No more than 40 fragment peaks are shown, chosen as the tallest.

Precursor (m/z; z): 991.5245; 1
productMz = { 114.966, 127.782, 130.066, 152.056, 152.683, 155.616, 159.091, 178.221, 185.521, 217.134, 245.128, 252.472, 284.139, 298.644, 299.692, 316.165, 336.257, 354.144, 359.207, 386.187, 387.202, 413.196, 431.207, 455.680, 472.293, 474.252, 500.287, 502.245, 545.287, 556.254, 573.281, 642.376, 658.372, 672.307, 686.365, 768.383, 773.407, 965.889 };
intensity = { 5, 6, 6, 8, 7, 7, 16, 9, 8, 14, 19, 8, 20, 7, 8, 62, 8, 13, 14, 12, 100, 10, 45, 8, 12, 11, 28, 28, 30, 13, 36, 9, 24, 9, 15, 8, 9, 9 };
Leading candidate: WPFAAISTV (firm, 99%)
Mods: none | Monoisotopic mass: 990.5175 Da | Precursor mass error: -0.2 ppm | Explained intensity: 63% | Bond coverage: 5 of 8 | Precursor neutral mass: 990.517 Da | Residues the ladder does not order: W1-P2, S7-V9
Peaks accounted for:
159.091 → imm W
284.139 → b2
316.165 → int(PFA)
387.202 → int(PFAA)
431.207 → b3
474.252 → a4
500.287 → int(PFAAI)
502.245 → b4
545.287 → a5
573.281 → b5
658.372 → a6
686.365 → b6

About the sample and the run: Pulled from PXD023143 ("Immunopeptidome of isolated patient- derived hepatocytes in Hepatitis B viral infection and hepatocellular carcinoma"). The origin of the sample is Homo sapiens. Experimental condition: extract: HLA-I bound peptides (immunoprecipitation). Undigested sample; no protease applied. Fragmentation: HCD; instrument: Orbitrap Fusion Lumos.